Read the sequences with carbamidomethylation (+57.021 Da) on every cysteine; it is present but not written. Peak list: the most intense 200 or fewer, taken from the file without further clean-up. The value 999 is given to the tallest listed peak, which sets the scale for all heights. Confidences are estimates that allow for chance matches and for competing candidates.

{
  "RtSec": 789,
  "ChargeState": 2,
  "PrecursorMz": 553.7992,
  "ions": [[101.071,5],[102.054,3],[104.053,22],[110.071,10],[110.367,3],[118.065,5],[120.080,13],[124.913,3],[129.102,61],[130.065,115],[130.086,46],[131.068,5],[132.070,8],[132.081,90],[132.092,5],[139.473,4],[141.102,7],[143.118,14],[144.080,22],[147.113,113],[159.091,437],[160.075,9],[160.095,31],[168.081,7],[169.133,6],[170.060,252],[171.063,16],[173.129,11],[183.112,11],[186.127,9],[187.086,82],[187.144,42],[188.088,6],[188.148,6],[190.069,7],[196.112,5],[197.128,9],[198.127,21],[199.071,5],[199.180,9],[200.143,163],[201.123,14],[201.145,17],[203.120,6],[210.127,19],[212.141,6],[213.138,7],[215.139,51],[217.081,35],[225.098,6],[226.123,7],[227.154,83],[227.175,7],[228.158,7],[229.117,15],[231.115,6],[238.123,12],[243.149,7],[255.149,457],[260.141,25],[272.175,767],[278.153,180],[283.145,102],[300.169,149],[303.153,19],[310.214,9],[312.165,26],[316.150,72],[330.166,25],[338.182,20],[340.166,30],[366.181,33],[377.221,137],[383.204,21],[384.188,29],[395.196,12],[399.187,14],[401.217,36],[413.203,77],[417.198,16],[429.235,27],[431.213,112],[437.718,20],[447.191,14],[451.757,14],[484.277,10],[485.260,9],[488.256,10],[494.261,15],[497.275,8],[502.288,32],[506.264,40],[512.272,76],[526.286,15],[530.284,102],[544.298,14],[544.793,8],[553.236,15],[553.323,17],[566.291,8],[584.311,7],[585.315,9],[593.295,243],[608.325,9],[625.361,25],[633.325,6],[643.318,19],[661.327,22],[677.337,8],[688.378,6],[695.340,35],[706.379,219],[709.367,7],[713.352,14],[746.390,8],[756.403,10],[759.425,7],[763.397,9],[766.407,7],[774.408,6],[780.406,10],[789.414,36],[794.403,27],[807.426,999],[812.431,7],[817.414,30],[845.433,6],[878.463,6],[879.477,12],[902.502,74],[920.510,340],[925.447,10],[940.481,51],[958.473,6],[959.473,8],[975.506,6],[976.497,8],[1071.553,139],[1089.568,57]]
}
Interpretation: WLTLSEVMK (99%)
PTMs: none
Molecular formula: C51H83N11O14S
Calculated mass: 1105.5842 Da
Precursor mass error: -0.3 ppm
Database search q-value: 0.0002
Measured neutral mass: 1105.584 Da
Residues whose order the peaks leave open: none
Peaks accounted for: immonium E at 102.05 | immonium M at 104.05 | y1-H2O at 129.10 | y1-NH3 at 130.09 | y1 at 147.11 | immonium W at 159.09 | immonium W 13C at 160.10 | LS-CO internal at 173.13 | LS-H2O internal at 183.11 | LT-CO internal at 187.14 | LT-CO internal 13C at 188.15 | LT-H2O internal at 197.13 | SE-H2O internal at 199.07 | LS internal at 201.12 | VM-CO internal at 203.12 | LT internal at 215.14 | SE internal at 217.08 | EV internal at 229.12 | VM internal at 231.12 | y2-H2O at 260.14 | a2 at 272.18 | y2 at 278.15 | b2 at 300.17 | SEV internal at 316.15 | LSE internal at 330.17 | y3 at 377.22 | b3-H2O at 383.20 | b3 at 401.22 | LSEV internal at 429.24 | TLSE internal at 431.21 | SEVM internal at 447.19 | y8-H2O(2+) at 451.76 | y4-H2O at 488.26 | y4 at 506.26 | p-H2O(2+) at 544.79 | y5 at 593.30 | y6 at 706.38 | y7-H2O at 789.41 | y7 at 807.43 | y8-H2O at 902.50 | y8 at 920.51

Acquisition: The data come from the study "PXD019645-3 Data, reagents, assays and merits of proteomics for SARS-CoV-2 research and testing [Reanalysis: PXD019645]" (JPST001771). Sample conditions: material: cells. Digestion: trypsin. Instrument = Orbitrap Fusion Lumos.